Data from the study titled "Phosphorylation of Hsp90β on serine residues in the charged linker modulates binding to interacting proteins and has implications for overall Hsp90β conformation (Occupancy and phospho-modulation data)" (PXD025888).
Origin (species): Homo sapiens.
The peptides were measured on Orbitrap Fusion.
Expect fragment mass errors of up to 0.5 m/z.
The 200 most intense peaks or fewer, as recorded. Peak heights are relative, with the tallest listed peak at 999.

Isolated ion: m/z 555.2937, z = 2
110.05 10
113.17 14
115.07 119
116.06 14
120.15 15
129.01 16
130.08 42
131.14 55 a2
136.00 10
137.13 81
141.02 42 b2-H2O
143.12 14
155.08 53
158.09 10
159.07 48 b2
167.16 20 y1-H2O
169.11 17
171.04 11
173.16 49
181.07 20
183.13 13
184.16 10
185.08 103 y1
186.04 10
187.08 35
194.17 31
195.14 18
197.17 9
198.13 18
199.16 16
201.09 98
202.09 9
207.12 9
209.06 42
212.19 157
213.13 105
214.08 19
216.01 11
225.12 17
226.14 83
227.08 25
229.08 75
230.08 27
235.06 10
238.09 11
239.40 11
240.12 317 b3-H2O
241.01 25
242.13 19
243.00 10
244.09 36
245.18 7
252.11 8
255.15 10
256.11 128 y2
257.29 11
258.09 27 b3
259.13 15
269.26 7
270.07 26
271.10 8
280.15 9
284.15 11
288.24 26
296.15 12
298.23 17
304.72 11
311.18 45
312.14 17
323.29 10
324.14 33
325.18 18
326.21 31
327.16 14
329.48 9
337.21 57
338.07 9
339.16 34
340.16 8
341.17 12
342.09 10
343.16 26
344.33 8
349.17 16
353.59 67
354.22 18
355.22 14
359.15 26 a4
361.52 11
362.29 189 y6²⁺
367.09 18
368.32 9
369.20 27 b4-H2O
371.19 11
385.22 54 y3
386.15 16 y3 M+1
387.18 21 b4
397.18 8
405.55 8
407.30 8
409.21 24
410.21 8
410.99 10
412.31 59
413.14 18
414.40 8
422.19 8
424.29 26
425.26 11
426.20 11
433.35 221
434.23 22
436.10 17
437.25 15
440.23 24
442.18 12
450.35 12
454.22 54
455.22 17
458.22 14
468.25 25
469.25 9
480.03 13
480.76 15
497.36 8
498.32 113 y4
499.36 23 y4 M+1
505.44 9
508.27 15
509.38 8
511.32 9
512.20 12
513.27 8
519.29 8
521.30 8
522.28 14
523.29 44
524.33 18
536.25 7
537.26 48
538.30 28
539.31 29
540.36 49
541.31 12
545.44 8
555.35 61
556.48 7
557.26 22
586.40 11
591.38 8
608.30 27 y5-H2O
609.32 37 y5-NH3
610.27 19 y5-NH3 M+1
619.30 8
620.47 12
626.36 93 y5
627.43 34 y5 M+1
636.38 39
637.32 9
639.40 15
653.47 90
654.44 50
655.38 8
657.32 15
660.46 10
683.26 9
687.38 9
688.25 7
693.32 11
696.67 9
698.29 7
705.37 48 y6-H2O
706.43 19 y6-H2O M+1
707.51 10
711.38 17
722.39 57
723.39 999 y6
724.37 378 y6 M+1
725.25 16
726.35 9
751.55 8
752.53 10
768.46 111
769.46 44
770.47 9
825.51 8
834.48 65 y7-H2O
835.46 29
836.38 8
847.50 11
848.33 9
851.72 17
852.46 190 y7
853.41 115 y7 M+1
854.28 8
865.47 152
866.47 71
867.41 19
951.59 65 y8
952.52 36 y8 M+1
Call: GTVEPQLEAR[Label:13C(6)15N(4)] (99%)
Modified residues: a heavy SILAC label on R10
Monoisotopic mass: 1108.5752 Da
Mass error: -2.1 ppm
Backbone bonds with an ion: 8 of 9
Source protein: Filamin-A (FLNA, P21333)
Precursor neutral mass: 1108.573 Da